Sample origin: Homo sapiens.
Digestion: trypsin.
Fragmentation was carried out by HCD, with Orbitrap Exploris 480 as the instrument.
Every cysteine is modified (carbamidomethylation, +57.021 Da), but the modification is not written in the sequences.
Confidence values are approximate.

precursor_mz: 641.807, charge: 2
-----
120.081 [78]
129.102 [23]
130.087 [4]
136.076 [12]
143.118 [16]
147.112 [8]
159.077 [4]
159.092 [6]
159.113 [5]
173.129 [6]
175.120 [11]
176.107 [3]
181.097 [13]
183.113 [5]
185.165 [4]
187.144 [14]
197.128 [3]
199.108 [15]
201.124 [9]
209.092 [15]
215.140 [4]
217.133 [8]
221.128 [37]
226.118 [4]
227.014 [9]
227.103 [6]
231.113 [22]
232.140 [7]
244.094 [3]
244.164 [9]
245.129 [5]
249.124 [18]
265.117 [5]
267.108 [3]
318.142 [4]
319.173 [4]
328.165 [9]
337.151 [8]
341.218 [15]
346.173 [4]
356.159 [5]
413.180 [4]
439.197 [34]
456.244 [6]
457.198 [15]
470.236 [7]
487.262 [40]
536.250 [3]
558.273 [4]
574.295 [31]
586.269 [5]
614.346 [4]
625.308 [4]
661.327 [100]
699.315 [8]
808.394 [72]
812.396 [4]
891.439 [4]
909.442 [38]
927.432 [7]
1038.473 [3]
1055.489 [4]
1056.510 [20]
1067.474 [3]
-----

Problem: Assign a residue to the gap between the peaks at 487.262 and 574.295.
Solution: A residue mass of 87.032, that of serine (S), matches the observed gap of 87.033.

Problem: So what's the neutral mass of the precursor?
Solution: Mass (neutral) 1281.599 Da, computed as (m/z − 1.00728) × 2.

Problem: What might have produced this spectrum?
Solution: EPFTFSSPASGR
How sure: 0.99

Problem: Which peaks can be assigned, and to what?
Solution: 120.081 (imm. F), 159.077 (int. AS), 175.120 (y1), 199.108 (a2), 209.092 (b2-H2O), 217.133 (int. PF-CO), 221.128 (int. FT-CO), 227.103 (b2), 231.113 (int. FT-H2O), 232.140 (y2), 245.129 (int. PF), 249.124 (int. FT), 319.173 (y3), 346.173 (a3), 356.159 (b3-H2O), 470.236 (y5-NH3), 487.262 (y5), 574.295 (y6), 661.327 (y7), 808.394 (y8), 891.439 (y9-H2O), 909.442 (y9), 1056.510 (y10)